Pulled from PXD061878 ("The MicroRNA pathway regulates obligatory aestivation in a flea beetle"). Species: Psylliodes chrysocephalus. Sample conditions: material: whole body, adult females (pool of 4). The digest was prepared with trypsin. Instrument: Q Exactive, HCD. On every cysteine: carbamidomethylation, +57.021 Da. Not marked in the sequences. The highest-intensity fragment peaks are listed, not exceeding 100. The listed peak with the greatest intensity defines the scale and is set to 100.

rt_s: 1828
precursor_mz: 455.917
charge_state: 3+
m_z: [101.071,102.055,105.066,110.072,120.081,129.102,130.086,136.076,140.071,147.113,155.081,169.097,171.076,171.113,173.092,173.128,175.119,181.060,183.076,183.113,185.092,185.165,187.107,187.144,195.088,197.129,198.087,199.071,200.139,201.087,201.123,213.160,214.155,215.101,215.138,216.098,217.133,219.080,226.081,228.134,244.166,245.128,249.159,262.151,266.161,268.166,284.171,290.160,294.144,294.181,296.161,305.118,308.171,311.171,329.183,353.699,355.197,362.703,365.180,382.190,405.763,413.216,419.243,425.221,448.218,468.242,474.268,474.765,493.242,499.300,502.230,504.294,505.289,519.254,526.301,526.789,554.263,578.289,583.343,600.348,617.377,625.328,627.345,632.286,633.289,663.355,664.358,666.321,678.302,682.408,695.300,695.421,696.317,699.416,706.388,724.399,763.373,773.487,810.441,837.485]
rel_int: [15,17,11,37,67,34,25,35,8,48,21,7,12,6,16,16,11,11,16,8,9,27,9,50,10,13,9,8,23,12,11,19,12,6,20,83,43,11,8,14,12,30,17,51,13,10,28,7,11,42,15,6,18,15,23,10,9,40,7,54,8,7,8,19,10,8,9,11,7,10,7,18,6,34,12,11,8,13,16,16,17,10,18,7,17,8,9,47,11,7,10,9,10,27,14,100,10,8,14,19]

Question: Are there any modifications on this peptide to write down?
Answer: No.

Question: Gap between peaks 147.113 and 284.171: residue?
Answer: Between the peaks lies a gap of 137.058, matching histidine (H), for which the residue mass is 137.059.

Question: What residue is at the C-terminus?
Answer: Lysine, K.

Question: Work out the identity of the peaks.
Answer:
101.071 → imm(Q)
102.055 → a1
110.072 → imm(H)
129.102 → y1-H2O
130.086 → y1-NH3
147.113 → y1
173.092 → a2
183.076 → b2-H2O
201.087 → b2
266.161 → y2-H2O
284.171 → y2
296.161 → b3-H2O
311.171 → int. LSQ-H2O
329.183 → int. LSQ
353.699 → y6-H2O++
362.703 → y6++
413.216 → y3
419.243 → y7++
474.268 → y8-H2O++
474.765 → y8-NH3++
526.301 → y4
526.789 → y9++
578.289 → int. PTLEH
627.345 → y5
706.388 → y6-H2O
724.399 → y6
837.485 → y7

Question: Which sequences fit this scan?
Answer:
1. EALSQLPTLEHK, 99%
Probably co-isolated: HGLPVIFK (2+), giving b2 195.088, y2 294.181, b3 308.171, b5 504.294, b6 617.377, y7 773.487